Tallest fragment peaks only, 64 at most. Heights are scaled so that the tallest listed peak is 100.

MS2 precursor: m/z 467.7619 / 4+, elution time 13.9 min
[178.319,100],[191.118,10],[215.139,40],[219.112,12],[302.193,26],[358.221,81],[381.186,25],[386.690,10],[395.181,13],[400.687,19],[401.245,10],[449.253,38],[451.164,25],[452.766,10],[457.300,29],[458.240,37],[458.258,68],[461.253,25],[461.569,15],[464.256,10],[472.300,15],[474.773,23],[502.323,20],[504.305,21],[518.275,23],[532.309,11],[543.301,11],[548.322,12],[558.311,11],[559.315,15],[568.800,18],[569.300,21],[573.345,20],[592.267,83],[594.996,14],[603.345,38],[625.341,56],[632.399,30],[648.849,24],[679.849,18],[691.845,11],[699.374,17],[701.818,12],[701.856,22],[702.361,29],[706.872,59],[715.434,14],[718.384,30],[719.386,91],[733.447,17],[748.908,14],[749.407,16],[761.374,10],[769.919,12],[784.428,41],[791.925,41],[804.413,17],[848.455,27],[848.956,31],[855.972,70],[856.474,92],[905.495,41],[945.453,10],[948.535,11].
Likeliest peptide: RQAVTNPHNTLYAVKR 99%
Mods: none
Monoisotopic mass: 1867.0177 Da
Error: +0.4 ppm
Bond coverage: 13 of 15
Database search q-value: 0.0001
Neutral mass: 1867.018 Da
Peaks accounted for: z4 = 457.300, z6 = 733.447, z8 = 948.535, z8(2+) = 474.773, z9(2+) = 543.301, z11(2+) = 648.849, z12(2+) = 699.374, z13(2+) = 748.908, z15(2+) = 848.455, c2 = 302.193, c4 = 472.300, c5 = 573.345, c8(2+) = 461.253, c9(2+) = 518.275, c10(2+) = 568.800, c11(2+) = 625.341, c12(2+) = 706.872, c14(2+) = 791.925, c15(2+) = 855.972, b7-H2O = 749.407, c10(2+) M+1 = 569.300, z15(2+) M+1 = 848.956, c15(2+) M+1 = 856.474

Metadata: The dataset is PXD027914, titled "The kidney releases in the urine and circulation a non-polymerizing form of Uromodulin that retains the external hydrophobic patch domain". Sample conditions: organism: Homo sapiens; method: Orbitrap Fusion Lumos, trypsin digest, EThcD. Digestion protease: trypsin. The fragments were produced by EThcD.